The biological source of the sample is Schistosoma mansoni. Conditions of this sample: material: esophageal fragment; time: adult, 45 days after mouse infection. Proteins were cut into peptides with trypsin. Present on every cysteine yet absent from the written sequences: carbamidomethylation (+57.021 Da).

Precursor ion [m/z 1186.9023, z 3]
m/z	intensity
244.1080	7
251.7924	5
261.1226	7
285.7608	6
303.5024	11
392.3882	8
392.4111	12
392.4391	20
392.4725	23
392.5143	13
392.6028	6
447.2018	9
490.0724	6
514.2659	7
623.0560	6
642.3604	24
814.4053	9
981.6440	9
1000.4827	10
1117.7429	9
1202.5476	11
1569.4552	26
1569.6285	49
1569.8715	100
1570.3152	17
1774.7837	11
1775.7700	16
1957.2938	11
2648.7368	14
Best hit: LLGWGEENNVPYWLIANSWNSDWGDKGYFK
Confidence in the match: low, 60%
Neutral mass: 3557.685 Da
Assigned peaks:
244.1080	7	unassigned
251.7924	5	unassigned
261.1226	7	unassigned
285.7608	6	unassigned
303.5024	11	unassigned
392.3882	8	unassigned
392.4111	12	unassigned
392.4391	20	unassigned
392.4725	23	unassigned
392.5143	13	unassigned
392.6028	6	unassigned
447.2018	9	unassigned
490.0724	6	unassigned
514.2659	7	y4
623.0560	6	unassigned
642.3604	24	y5
814.4053	9	y7
981.6440	9	unassigned
1000.4827	10	y8
1117.7429	9	unassigned
1202.5476	11	y10
1569.4552	26	unassigned
1569.6285	49	unassigned
1569.8715	100	unassigned
1570.3152	17	unassigned
1774.7837	11	y15
1775.7700	16	unassigned
1957.2938	11	unassigned
2648.7368	14	unassigned